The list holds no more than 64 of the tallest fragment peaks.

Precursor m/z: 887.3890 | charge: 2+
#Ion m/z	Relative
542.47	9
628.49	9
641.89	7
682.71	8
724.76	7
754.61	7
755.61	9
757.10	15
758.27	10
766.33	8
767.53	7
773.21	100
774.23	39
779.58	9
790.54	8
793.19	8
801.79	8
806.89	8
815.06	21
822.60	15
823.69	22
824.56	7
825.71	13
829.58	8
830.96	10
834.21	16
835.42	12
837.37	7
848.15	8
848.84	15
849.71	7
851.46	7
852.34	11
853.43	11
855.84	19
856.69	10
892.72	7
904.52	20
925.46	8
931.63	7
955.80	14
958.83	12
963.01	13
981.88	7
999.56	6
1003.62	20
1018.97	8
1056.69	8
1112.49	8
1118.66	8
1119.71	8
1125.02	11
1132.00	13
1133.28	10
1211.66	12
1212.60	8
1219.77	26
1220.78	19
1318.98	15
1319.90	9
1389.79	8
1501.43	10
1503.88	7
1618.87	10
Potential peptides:
1) GATPEVTDVFGHYEDH | 0.99
Formula: C78H108N20O28 | Calculated mass: 1772.7642 Da | Intensity explained: 35% | Cleavages seen: 10 of 15 | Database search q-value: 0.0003 | Observed mass: 1772.763 Da | Residues whose order the peaks leave open: G1-A2, E5-V6, F10-H12, Y13-E14
Marked peaks:
628.49,a7
724.76,y12++
773.21,y13++
823.69,y14++
904.52,y7
999.56,b10-H2O
1003.62,y8
1056.69,b11-H2O
1118.66,y9
1211.66,b12
1212.60,b12 iso1
1219.77,y10
1220.78,y10 iso1
1503.88,b14
1618.87,b15

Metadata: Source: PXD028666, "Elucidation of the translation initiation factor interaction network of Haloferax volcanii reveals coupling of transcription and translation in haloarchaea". The sample under study is from Haloferax volcanii. Experimental condition: material: cytoplasmic extract, nickel affinity eluate; extract: His6-tag co-affinity isolation, tryptic digest. Peptides were generated by digestion with trypsin. Precursors were fragmented using CID; instrument: LTQ Orbitrap Velos. Fragment tolerance: 0.5 m/z.